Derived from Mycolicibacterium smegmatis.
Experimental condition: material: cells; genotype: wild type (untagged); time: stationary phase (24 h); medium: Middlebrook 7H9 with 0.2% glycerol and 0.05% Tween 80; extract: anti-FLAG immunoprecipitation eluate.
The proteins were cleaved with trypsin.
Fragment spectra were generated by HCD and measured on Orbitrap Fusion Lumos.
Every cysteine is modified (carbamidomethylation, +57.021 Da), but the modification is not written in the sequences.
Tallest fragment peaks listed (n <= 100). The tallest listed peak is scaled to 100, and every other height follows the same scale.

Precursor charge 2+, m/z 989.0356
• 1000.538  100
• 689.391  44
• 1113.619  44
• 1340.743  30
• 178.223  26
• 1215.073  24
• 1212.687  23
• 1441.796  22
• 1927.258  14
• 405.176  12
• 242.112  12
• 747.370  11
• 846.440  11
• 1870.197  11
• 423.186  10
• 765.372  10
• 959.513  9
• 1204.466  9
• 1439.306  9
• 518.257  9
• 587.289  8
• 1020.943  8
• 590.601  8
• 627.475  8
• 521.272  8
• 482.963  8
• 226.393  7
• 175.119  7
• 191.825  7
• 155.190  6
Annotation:
175.119,y1
689.391,y7
1000.538,y10
1113.619,y11
1212.687,y12
1340.743,y14
1441.796,y15
423.186,b4
765.372,b8
242.112,b3-H2O
405.176,b4-H2O
518.257,b5-H2O
747.370,b8-H2O
846.440,b9-H2O
959.513,b10-H2O
Proposed peptide: ASTYITGAVIPVDGGVSTIR
Assignment confidence: 90%
Could also be: -
Mass error: -0.6 ppm | Backbone bonds with an ion: 8 of 19 | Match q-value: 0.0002 | Protein: Rhamnolipids biosynthesis 3-oxoacyl-[acyl-carrier-protein] reductase (MSMEG_0121, A0QNP9) | Protein positions: 238-257 | Taxon: Mycolicibacterium smegmatis | Measured neutral mass: 1976.057 Da | Stretches of unproven order: A1-Y4, G7-A8, P11-D13, G14-I19